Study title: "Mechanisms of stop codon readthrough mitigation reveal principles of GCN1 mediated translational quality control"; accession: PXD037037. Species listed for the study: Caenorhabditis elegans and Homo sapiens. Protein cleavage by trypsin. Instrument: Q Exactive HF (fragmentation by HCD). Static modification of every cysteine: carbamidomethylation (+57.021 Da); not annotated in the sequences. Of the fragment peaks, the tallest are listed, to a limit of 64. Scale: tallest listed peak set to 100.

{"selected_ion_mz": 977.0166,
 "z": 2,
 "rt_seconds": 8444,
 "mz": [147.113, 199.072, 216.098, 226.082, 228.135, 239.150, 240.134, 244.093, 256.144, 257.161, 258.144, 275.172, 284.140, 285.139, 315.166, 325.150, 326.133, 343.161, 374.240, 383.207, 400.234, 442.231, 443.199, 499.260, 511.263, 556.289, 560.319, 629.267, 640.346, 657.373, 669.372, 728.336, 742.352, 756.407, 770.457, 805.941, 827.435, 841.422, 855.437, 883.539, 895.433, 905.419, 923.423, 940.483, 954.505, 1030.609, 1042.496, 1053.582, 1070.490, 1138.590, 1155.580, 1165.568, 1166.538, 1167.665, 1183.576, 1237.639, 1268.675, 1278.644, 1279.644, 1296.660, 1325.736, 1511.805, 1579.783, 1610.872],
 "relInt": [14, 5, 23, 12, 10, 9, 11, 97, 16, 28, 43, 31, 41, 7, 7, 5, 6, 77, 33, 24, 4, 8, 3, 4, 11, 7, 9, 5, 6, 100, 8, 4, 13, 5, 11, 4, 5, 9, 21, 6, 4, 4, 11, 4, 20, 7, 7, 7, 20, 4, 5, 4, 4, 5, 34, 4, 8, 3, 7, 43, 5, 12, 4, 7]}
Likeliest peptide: NEVVGEGTHFLIPWVQK
Posterior probability: 0.99
Monoisotopic mass: 1952.0156 Da | Bond coverage: 13 of 16 | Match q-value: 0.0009 | Neutral mass: 1952.019 Da | Order taken from the database: N1-E2, G5-E6, G7-T8
Fragment annotation:
y1 147.113
a2 216.098
b2-H2O 226.082
int. VQ 228.135
b2 244.093
int. PW-CO 256.144
y2-H2O 257.161
y2-NH3 258.144
y2 275.172
int. PW 284.140
a3 315.166
b3-H2O 325.150
b3-NH3 326.133
b3 343.161
y3 374.240
int. PWV 383.207
b4 442.231
y4 560.319
y5-NH3 640.346
y5 657.373
y13^2 756.407
y6 770.457
y14^2 805.941
y7 883.539
a9 895.433
b9-H2O 905.419
b9 923.423
y8 1030.609
a10 1042.496
b10 1070.490
a11 1155.580
b11-H2O 1165.568
b11-NH3 1166.538
y9 1167.665
b11 1183.576
b12-H2O 1278.644
b12-NH3 1279.644
b12 1296.660
y11 1325.736
y13 1511.805
b14 1579.783
y14 1610.872